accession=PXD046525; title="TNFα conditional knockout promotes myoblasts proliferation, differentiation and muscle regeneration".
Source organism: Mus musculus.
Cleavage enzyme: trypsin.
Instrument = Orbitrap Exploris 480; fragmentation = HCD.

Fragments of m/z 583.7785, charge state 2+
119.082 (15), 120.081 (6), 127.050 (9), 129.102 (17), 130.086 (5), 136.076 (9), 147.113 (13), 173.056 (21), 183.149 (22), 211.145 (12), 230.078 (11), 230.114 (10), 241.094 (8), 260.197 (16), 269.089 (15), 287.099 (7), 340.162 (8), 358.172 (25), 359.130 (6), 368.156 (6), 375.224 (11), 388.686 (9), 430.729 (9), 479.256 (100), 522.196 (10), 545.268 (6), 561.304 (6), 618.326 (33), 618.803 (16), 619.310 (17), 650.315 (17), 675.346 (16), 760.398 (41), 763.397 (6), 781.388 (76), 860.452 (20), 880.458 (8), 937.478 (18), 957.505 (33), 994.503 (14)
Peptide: GN[+0.9840]GGVYGWDLK, probable, 95%
PTMs: deamidation on N2
Monoisotopic mass: 1165.5404 Da
Bonds covered: 9 of 10
Measured neutral mass: 1165.542 Da
Order taken from the database: G1-N2
Assignments:
119.082 15 unknown
120.081 6 unknown
127.050 9 unknown
129.102 17 y(1)-H2O
130.086 5 y(1)-NH3
136.076 9 immonium Y
147.113 13 y(1)
173.056 21 b(2)
183.149 22 unknown
211.145 12 unknown
230.078 11 b(3)
230.114 10 unknown
241.094 8 unknown
260.197 16 y(2)
269.089 15 b(4)-H2O
287.099 7 b(4)
340.162 8 unknown
358.172 25 unknown
359.130 6 unknown
368.156 6 b(5)-H2O
375.224 11 y(3)
388.686 9 unknown
430.729 9 unknown
479.256 100 unknown
522.196 10 int YGWD
545.268 6 unknown
561.304 6 y(4)
618.326 33 y(5)
618.803 16 unknown
619.310 17 unknown
650.315 17 unknown
675.346 16 unknown
760.398 41 unknown
763.397 6 unknown
781.388 76 y(6)
860.452 20 unknown
880.458 8 y(7)
937.478 18 y(8)
957.505 33 unknown
994.503 14 y(9)